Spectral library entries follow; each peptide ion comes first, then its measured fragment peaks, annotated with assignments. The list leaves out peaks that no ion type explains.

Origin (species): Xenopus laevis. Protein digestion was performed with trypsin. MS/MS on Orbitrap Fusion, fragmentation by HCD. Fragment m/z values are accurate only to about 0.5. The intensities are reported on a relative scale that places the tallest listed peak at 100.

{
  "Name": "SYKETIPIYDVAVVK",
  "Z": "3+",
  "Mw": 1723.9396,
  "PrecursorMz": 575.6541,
  "peakList": [[129.1, 56, "y1-18"], [136.0, 45, "immonium Y"], [147.1, 32, "y1"], [223.1, 19, "a2"], [246.2, 20, "y2"], [251.1, 16, "b2"], [416.2, 18, "y4"], [502.4, 41, "y9^2"], [515.3, 24, "y5"], [548.3, 23, "b9^2"], [591.3, 28, "b5-18"], [609.3, 39, "y11^2 or b5"], [630.4, 31, "y6"], [704.3, 35, "b6-18"], [722.3, 59, "b6"], [723.4, 21, "b6 iso1"], [793.4, 100, "y7"], [794.4, 44, "y7 iso1"], [906.4, 21, "y8"], [907.4, 14, "y8 iso1"], [1003.6, 18, "y9"]]
}
Probability: 99%

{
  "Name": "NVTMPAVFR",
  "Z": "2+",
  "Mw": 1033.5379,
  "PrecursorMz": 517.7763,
  "peakList": [[175.1, 9, "y1"], [186.1, 88, "a2"], [214.1, 24, "b2"], [295.3, 15, "y5^2"], [297.1, 22, "b3-18"], [305.2, 4, "y2-17"], [315.2, 10, "b3"], [322.2, 4, "y2"], [572.3, 7, "y5-17"], [589.3, 60, "y5"], [590.3, 25, "y5 iso1"], [720.3, 19, "y6"], [721.3, 12, "y6 iso1"], [821.4, 100, "y7"], [822.4, 62, "y7 iso1"]]
}
Probability: 99%

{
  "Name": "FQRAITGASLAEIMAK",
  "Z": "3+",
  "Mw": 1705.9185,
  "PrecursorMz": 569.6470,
  "peakList": [[129.1, 53, "y1-18"], [147.0, 25, "y1"], [201.1, 29, "y2-17"], [217.1, 36, "b3^2"], [218.1, 40, "y2"], [349.2, 26, "y3"], [462.2, 21, "y4"], [466.8, 16, "b9^2"], [514.3, 20, "b10-18^2"], [591.3, 30, "y5"], [616.3, 18, "b5"], [662.4, 100, "y6"], [663.2, 39, "y6 iso1"], [774.4, 23, "b7"], [775.4, 32, "y7"], [862.4, 27, "y8"], [914.4, 29, "b9-18"], [932.4, 38, "b9"], [933.3, 24, "b9 iso1"]]
}
Probability: 99%

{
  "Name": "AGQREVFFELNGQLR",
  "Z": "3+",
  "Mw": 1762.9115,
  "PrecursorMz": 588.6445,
  "peakList": [[120.2, 48, "immonium F"], [129.2, 39, "b2 or b3^2"], [175.1, 38, "y1"], [416.1, 15, "y3"], [473.3, 55, "y4"], [474.3, 20, "y4 iso1"], [542.1, 26, "b5"], [570.3, 42, "y5-17"], [571.2, 21, "y5-17 iso1"], [613.3, 19, "a6"], [641.3, 38, "b6"], [642.3, 19, "b6 iso1"], [700.4, 84, "y6"], [701.4, 49, "y6 iso1"], [788.3, 100, "b7"], [789.4, 54, "b7 iso1"], [829.4, 41, "y7"], [935.4, 37, "b8"], [936.4, 23, "b8 iso1"], [976.5, 21, "y8"], [1064.4, 65, "b9"], [1065.5, 49, "b9 iso1"]]
}
Probability: 99%

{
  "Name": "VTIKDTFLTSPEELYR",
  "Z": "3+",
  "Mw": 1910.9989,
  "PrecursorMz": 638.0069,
  "peakList": [[136.1, 14, "immonium Y"], [173.2, 11, "a2"], [175.1, 24, "y1"], [201.1, 21, "b2"], [338.2, 10, "y2"], [451.3, 8, "y3"], [557.3, 17, "b5"], [580.3, 27, "y4"], [581.4, 13, "y4 iso1"], [658.3, 12, "b6"], [678.3, 10, "y11^2"], [709.3, 25, "y5"], [789.3, 8, "y6-17"], [805.4, 24, "b7"], [806.4, 100, "y6"], [807.4, 57, "y6 iso1"], [893.4, 38, "y7"], [894.4, 23, "y7 iso1"], [994.5, 17, "y8"]]
}
Probability: 99%

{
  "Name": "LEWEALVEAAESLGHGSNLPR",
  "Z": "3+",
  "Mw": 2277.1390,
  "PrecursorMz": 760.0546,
  "peakList": [[157.1, 23, "y1-18"], [159.0, 100, "immonium W"], [215.1, 51, "a2"], [243.1, 43, "b2"], [272.2, 33, "y2"], [519.5, 23, "y10^2"], [629.4, 30, "b5"], [643.3, 27, "y6"], [655.3, 40, "y13^2"], [719.5, 41, "y14^2"], [769.0, 41, "y15^2"], [825.6, 45, "y16^2"], [837.3, 65, "y8"], [838.3, 31, "y8 iso1"], [925.7, 26, "y18^2"], [1037.5, 43, "y10"], [1038.5, 36, "y10 iso1"], [1166.6, 44, "y11"], [1167.6, 23, "y11 iso1"], [1237.6, 28, "y12"], [1308.7, 25, "y13"], [1309.6, 25, "y13 iso1"]]
}
Probability: 99%